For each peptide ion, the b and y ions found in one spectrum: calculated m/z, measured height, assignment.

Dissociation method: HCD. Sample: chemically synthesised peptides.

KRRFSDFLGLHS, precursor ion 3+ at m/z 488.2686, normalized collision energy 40
106.0499 2 y1
207.1108 1 y4²⁺
221.1559 2 b3²⁺
243.1088 22 y2
285.2033 1 b2
356.1928 1 y3
395.7196 70 b6²⁺
413.2143 2 y4
441.3045 1 b3
469.2538 15 b7²⁺
525.7958 7 b8²⁺
526.2984 4 y5
554.3065 100 b9²⁺
610.8486 27 b10²⁺
673.3668 1 y6
790.4318 2 b6
1107.6058 5 b9

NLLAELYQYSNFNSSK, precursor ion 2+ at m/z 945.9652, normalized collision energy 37
147.1128 10 y1
228.1343 98 b2
234.1448 13 y2
321.1768 32 y3
341.2183 100 b3
412.2554 22 b4
435.2198 40 y4
541.2980 14 b5
582.2882 37 y5
696.3311 28 y6
783.3632 44 y7
946.4265 48 y8
1074.4851 16 y9
1237.5483 23 y10
1350.6324 8 y11
1479.6750 4 y12
1550.7122 8 y13
1663.7963 3 y14

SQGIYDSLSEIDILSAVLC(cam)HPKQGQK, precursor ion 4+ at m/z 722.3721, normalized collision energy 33
147.1128 9 y1
216.0979 25 b2
273.1194 19 b3
332.1928 8 y3
386.2034 11 b4
460.2514 6 y4
548.2900 18 y9²⁺
549.2667 7 b5
565.3066 5 y15³⁺
597.8242 25 y10²⁺
633.3428 23 y11²⁺
664.2937 11 b6
676.8588 100 y12²⁺
685.3992 33 y6
733.4008 72 y13²⁺
751.3257 11 b7
789.9429 27 y14²⁺
822.4581 16 y7
847.4564 67 y15²⁺
864.4098 17 b8
903.9984 34 y16²⁺
968.5197 9 y17²⁺
982.4887 17 y8
1012.0357 21 y18²⁺
1095.5728 18 y9
1308.5955 16 b12

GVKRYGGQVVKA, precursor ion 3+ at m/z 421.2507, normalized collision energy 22
157.0972 12 b2
218.1499 29 y2
221.1503 4 b4²⁺
317.2183 5 y3
359.7034 3 b7²⁺
416.2867 3 y4
423.7327 21 b8²⁺
473.2669 100 b9²⁺
489.2800 13 y9²⁺
522.8011 96 b10²⁺
544.3453 2 y5
553.3275 83 y10²⁺
586.8486 23 b11²⁺
846.4581 5 b8
945.5265 8 b9
1044.5948 4 b10

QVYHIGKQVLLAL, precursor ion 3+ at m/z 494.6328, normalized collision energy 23
132.1019 100 y1
203.1390 92 y2
228.1343 12 b2
264.6319 1 b4²⁺
316.2231 7 y3
321.1739 1 b5²⁺
391.1976 2 b3
413.7321 1 b7²⁺
429.3072 1 y4
477.7614 1 b8²⁺
477.8210 3 y9²⁺
527.2957 7 b9²⁺
528.2565 5 b4
546.3504 2 y10²⁺
583.8376 21 b10²⁺
627.8821 9 y11²⁺
640.3797 24 b11²⁺
641.3406 4 b5
675.8983 29 b12²⁺
677.4163 3 y12²⁺
698.3621 5 b6
784.5291 1 y7
826.4570 2 b7
841.5505 4 y8
954.5156 1 b8
954.6346 2 y9
1166.6681 1 b10